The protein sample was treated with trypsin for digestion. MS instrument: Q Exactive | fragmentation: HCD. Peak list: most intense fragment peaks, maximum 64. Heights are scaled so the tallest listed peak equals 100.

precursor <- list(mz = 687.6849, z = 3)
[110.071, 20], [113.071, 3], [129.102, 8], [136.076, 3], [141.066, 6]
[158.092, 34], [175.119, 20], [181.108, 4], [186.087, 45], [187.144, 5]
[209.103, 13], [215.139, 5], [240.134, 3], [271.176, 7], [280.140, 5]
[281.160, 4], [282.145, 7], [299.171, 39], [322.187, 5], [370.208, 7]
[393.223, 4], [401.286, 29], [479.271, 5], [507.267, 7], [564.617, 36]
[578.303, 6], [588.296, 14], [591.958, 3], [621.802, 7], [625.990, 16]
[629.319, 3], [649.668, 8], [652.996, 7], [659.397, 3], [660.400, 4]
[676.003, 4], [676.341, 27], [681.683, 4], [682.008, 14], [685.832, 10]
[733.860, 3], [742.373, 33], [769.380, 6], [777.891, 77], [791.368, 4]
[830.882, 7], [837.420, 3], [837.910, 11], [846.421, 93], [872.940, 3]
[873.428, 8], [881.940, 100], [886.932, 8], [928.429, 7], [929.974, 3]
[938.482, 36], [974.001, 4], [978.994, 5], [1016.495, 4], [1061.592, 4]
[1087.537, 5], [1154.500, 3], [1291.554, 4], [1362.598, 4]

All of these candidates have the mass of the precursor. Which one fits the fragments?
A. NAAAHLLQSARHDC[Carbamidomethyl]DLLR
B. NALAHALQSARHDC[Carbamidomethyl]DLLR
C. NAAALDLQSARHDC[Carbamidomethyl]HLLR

(B)
Totals of matched b and y ions: 13 for A, 19 for B and 6 for C.

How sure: 99%
Peaks accounted for:
mz,ion
110.07,imm. H
158.09,a2
175.12,y1
181.11,AH-28 internal
186.09,b2
209.10,AH internal
271.18,a3
280.14,AHA internal
281.16,b3-18
282.15,b3-17
299.17,b3
322.19,LAH internal
370.21,b4
393.22,ALAH internal
401.29,y3
479.27,a5
507.27,b5
578.30,b6
588.30,y15^3+
621.80,y10^2+
625.99,y16^3+
649.67,y17^3+
676.34,y5
681.68,parent-18^3+
682.01,parent-17^3+
685.83,y11^2+
733.86,y12-17^2+
742.37,y12^2+
769.38,y13-17^2+
777.89,y13^2+
791.37,y6
830.88,b15^2+
837.42,y14-18^2+
837.91,y14-17^2+
846.42,y14^2+
872.94,y15-18^2+
873.43,y15-17^2+
881.94,y15^2+
928.43,y7
929.97,y16-17^2+
938.48,y16^2+
974.00,y17^2+